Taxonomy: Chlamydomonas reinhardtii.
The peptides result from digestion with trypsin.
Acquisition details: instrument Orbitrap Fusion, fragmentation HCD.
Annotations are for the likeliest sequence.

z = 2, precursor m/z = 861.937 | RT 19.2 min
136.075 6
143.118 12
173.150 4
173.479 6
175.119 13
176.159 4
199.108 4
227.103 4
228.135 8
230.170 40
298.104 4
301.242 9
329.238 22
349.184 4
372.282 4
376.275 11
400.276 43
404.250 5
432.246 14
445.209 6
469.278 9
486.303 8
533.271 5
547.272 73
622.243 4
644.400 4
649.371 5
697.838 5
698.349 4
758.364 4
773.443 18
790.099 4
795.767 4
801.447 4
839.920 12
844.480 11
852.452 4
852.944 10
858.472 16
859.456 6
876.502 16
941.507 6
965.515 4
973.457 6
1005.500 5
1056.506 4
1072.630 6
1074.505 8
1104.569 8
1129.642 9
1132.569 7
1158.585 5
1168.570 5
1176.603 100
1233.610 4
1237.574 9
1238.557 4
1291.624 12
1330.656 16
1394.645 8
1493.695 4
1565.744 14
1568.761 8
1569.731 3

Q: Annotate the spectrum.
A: 175.12 = y1; 486.30 = y4; 649.37 = y5; 965.52 = y8; 1176.60 = y10; 1291.62 = y11; 432.25 = b1; 547.27 = b2; 758.36 = b4; 973.46 = b6; 1074.51 = b7; 1237.57 = b8; 469.28 = y4-NH3; 1158.59 = y10-H2O; 1056.51 = b7-H2O; 404.25 = a1; 852.94 = prec-H2O++; 199.11 = int(PT); 136.08 = immonium Y; 230.17 = whole tag

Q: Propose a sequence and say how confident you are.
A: (tmt)-W(ox)DPNTNTYPTLR 0.90

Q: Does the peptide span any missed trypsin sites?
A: Missed cleavages: none.

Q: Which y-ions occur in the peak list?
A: y1, y4, y5, y8, y10 and y11.

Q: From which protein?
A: Pherophorin domain-containing protein (CHLRE_17g710300v5, A0A2K3CPL3), residues 359 to 370.